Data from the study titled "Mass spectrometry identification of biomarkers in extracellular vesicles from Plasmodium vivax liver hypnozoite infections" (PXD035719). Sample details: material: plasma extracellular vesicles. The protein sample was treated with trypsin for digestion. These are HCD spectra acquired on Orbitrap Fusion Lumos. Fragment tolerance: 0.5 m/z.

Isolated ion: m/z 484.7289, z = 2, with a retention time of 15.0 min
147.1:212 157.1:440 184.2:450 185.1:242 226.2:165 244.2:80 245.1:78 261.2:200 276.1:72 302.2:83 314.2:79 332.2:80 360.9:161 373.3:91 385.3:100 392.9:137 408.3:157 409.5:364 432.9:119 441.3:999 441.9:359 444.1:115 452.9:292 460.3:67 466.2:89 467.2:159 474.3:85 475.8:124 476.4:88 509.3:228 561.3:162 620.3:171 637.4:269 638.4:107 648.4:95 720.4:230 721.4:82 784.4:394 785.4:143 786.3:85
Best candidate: SPM[+15.9949]QTFNK
Est. probability: 0.99
Could also be: none found
Theoretical neutral mass: 967.4433 Da; Explained intensity: 56%; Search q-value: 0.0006; Measured neutral mass: 967.443 Da; Stretches of unproven order: none
Peak annotations: 441.3 y7²⁺, 157.1 a2, 784.4 y6, 637.4 y5, 185.1 b2, 509.3 y4, 147.1 y1, 261.2 y2, 620.3 y5-NH3, 561.3 b5, 408.3 y3, 785.4 y6 iso1, 392.9 y6²⁺, 475.8 p-H2O²⁺, 638.4 y5 iso1, 244.2 y2-NH3, 332.2 b3, 314.2 b3-H2O, 460.3 b4